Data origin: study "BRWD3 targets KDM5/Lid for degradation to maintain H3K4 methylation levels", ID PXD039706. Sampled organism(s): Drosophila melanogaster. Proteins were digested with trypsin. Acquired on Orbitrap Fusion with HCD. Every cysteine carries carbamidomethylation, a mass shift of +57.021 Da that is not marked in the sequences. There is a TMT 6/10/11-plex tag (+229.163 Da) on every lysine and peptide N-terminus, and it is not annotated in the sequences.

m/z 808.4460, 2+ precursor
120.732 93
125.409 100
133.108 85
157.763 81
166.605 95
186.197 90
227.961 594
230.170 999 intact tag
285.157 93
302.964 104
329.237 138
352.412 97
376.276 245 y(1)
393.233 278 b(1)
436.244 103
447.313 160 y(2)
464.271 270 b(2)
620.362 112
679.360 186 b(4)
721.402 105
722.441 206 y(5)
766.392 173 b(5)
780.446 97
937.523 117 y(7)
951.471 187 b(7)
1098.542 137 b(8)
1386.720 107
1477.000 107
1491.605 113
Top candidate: YASQSQGFAAK
Reliability: secure, 99%
Formula: C67[13C]8H116N16[15N]2O21
Calculated mass: 1614.8772 Da
Mass error: +0.2 ppm
Intensity explained: 56%
Neutral mass: 1614.877 Da